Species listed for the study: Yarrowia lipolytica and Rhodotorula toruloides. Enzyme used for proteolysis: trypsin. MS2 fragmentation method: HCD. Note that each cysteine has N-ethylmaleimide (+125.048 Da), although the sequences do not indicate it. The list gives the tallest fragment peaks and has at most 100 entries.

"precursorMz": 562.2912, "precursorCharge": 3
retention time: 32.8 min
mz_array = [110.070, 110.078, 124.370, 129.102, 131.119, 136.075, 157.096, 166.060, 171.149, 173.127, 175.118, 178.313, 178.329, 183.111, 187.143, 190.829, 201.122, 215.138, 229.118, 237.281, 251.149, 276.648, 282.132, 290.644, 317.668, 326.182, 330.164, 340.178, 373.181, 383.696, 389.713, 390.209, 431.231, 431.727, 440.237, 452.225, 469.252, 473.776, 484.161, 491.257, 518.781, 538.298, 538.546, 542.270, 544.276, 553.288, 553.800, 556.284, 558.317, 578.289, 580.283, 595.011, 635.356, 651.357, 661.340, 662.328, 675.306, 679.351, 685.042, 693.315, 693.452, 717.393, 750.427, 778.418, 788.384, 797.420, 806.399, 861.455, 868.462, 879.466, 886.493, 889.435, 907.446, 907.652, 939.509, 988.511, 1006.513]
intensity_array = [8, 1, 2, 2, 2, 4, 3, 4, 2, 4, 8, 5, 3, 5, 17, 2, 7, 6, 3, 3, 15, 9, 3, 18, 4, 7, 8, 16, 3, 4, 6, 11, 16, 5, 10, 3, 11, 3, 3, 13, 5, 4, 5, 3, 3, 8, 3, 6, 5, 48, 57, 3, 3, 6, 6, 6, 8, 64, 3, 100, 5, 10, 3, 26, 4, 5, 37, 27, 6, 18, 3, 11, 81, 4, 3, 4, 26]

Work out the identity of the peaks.
175.118 is y1 +R; 390.209 is y3 +SQ; 491.257 is y4 +T; 578.289 is y5 +S; 693.315 is y6 +D; 806.399 is y7 +L; 907.446 is y8 +T; 1006.513 is y9 +V; 251.149 is b2 +IH; 452.225 is b4 +SN; 580.283 is b5 +Q; 290.644 is b5 2+; 679.351 is b6 +V; 340.178 is b6 2+; 778.418 is b7 +V; 389.713 is b7 2+; 879.466 is b8 +T; 440.237 is b8 2+; 373.181 is y3-NH3; 675.306 is y6-H2O; 788.384 is y7-H2O; 889.435 is y8-H2O; 988.511 is y9-H2O; 282.132 is b5-NH3 2+; 661.340 is b6-H2O; 662.328 is b6-NH3; 861.455 is b8-H2O; 431.231 is b8-H2O 2+; 431.727 is b8-NH3 2+; 651.357 is a6; 750.427 is a7; 556.284 is p-H2O 3+; 173.127 is internal VT-CO; 183.111 is internal VT-H2O; 187.143 is internal TL-CO; 201.122 is internal VT; 215.138 is internal TL; 229.118 is internal LD; 330.164 is internal TLD; 110.070 is imm(H)

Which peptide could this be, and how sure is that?
IHSNQVVTLDSTSQR
Estimated probability: 99%

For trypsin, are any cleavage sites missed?
None were missed.

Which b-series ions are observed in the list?
b2, b4, b5, b6, b7 and b8.